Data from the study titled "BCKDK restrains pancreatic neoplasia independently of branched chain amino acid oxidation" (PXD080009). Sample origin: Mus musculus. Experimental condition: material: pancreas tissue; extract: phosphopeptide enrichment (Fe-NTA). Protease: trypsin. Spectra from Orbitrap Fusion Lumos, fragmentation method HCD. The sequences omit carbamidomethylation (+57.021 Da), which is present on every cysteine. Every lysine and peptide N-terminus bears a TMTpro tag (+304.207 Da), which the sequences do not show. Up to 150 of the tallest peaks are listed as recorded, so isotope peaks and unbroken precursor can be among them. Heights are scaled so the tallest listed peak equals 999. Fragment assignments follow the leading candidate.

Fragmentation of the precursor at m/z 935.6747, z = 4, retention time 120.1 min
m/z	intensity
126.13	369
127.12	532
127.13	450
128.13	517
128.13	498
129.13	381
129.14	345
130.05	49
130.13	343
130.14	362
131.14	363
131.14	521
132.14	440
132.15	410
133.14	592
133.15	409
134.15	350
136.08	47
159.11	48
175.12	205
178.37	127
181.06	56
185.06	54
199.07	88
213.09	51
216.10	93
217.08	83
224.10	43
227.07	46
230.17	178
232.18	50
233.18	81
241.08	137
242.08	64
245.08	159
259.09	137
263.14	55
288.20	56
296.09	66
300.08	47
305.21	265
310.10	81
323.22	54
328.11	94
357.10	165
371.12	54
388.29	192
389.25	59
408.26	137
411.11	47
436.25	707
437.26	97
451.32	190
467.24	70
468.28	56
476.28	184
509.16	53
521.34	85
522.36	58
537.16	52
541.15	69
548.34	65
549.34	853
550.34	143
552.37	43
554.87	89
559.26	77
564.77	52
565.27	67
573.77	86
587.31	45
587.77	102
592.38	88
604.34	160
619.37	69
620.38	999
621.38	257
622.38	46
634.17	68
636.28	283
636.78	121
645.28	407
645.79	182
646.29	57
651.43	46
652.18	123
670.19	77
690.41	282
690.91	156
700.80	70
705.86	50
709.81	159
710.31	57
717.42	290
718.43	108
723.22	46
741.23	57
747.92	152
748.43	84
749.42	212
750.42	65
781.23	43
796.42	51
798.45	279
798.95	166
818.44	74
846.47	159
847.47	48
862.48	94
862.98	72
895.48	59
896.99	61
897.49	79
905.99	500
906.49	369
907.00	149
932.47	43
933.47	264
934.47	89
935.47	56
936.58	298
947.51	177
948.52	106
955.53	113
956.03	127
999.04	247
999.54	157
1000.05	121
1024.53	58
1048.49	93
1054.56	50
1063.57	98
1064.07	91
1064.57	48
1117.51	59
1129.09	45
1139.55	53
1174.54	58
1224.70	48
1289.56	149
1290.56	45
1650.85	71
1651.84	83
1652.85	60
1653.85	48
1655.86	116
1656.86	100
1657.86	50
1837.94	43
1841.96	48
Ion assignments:
ion	m/z
y1 +R	175.12
y2 +L	288.20
y3 +T	389.25
y4 +S	476.28
y5 +Q	604.34
y6 +L	717.42
y7 +E	846.47
y8 +T	947.51
y9^2 +K	690.41
y10^2 +D	747.92
y11^2 +T	798.45
y12^2 +Q	862.48
y13^2 +S	905.99
y14^2 +V	955.53
y15^2 +S	999.04
y16^2 +E	1063.57
b1 +M	436.25
b2 +L	549.34
b3 +A	620.38
b4 +E	749.42
y5-NH3	587.31
y13-H2O^2	896.99
y13-NH3^2	897.49
y16-H2O^2	1054.56
b5-H3PO4	818.44
b6-H3PO4	933.47
b7-H3PO4	1048.49
a1	408.26
a2	521.34
a3	592.38
int ES-H2O	199.07
int SQ	216.10
int ES	217.08
int DE-H2O	227.07
int EE-H2O	241.08
int DE	245.08
int EE	259.09
int DK	548.34
cleaved tag	305.21
reporter ion	126.13
reporter ion	127.12
reporter ion	127.13
reporter ion	128.13
reporter ion	128.13
reporter ion	129.13
reporter ion	129.14
reporter ion	130.13
reporter ion	130.14
reporter ion	131.14
reporter ion	131.14
reporter ion	132.14
reporter ion	132.15
reporter ion	133.14
reporter ion	133.15
reporter ion	134.15
b1 13C	437.26
b2 13C	550.34
b3 13C	621.38
b3 13C2	622.38
y9^2 13C	690.91
y6 13C	718.43
y10^2 13C	748.43
b4 13C	750.42
y11^2 13C	798.95
y7 13C	847.47
y12^2 13C	862.98
y13^2 13C	906.49
y13^2 13C2	907.00
b6-H3PO4 13C	934.47
b6-H3PO4 13C2	935.47
y8 13C	948.52
y14^2 13C	956.03
y15^2 13C	999.54
y15^2 13C2	1000.05
y16^2 13C	1064.07
y16^2 13C2	1064.57
What it could be:
1) MLAES[+79.9663]DDS[+79.9663]GDEESVSQTDKTELQSTLR: fairly confident
Modifications: phosphorylation on S5 and phosphorylation on S8; Elemental formula: C134[13C]14H247N35[15N]4O66P2S; Calculated monoisotopic mass: 3738.6717 Da; Matched intensity: 73%; Backbone bonds with an ion: 20 of 26; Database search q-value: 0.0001; Organism: Mus musculus; Measured neutral mass: 3738.670 Da